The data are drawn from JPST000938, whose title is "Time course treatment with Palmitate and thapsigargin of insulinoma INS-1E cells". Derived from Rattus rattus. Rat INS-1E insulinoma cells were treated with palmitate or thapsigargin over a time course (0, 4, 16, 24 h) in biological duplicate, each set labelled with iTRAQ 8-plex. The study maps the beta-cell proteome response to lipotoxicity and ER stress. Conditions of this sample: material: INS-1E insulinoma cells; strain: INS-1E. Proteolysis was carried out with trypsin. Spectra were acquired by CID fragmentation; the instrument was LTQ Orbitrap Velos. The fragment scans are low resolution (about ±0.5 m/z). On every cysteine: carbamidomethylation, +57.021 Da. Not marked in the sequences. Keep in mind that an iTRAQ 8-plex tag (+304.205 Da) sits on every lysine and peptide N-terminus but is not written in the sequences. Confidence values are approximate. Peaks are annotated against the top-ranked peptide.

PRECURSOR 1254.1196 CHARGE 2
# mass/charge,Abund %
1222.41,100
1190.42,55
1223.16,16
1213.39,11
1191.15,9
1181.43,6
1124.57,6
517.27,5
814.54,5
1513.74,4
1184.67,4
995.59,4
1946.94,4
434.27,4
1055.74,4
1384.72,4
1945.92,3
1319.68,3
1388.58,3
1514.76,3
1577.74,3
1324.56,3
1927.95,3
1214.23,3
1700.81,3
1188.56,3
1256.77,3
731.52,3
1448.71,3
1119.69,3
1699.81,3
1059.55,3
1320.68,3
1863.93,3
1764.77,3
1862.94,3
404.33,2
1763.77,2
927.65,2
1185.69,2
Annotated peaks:
404.33 → y4
517.27 → y5 +I
731.52 → y7 +TL
1119.69 → y10 +QLM(+15.99)
1319.68 → y12 +AE
1448.71 → y13 +E
1577.74 → y14 +E
1763.77 → y16 +SV
434.27 → b1 +E
1059.55 → b6
1188.56 → b7 +E
1388.58 → b9 +AE
1320.68 → y12 13C
1764.77 → y16 13C
Likeliest peptide: EM(+15.99)YSVEEAEQLM(+15.99)TLISAAR
Probability: 90%
Modifications: oxidation on M2 and oxidation on M12
Formula: C99[13C]7H175N26[15N]O38S2
Monoisotopic mass: 2506.2238 Da
Mass error: +0.3 ppm
Matched intensity: 14%
Bonds covered: 9 of 18
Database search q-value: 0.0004
Protein: Protein O-GlcNAcase (Oga, Q8VIJ5)
Observed mass: 2506.225 Da